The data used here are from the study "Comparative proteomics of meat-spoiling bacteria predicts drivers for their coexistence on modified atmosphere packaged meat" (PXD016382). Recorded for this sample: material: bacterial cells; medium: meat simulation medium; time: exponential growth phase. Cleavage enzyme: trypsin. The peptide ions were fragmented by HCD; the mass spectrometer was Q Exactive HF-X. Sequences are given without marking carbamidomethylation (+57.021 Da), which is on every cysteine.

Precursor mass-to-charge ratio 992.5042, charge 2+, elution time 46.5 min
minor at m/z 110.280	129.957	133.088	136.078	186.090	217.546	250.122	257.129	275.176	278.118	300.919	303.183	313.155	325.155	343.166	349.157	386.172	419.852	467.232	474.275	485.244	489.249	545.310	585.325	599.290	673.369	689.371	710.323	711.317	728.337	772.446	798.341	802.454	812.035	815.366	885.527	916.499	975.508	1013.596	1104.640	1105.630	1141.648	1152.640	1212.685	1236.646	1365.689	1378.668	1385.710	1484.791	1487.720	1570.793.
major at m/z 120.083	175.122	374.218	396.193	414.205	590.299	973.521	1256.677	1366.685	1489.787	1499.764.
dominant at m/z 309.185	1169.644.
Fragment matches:
175.122 → y1
303.183 → y2
374.218 → y3
489.249 → y4
590.299 → y5
689.371 → y6
802.454 → y7
916.499 → y8
973.521 → y9
1169.644 → y11
585.325 → y11^2
1256.677 → y12
1499.764 → y14
1570.793 → y15
343.166 → b3
414.205 → b4
485.244 → b5
599.290 → b6
728.337 → b7
815.366 → b8
325.155 → b3-H2O
396.193 → b4-H2O
467.232 → b5-H2O
710.323 → b7-H2O
798.341 → b8-NH3
186.090 → internal NA
257.129 → internal NAA
386.172 → internal AANE
Top candidate: EVNAANESPVGNLVTDAQR
Probability: 99%
Close rivals: nothing close
Modifications: none
Theoretical neutral mass: 1982.9657 Da
Error: +14.2 ppm
Bonds covered: 15 of 18
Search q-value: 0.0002
Neutral mass: 1982.994 Da
Order taken from the database: E1-N3, P9-V10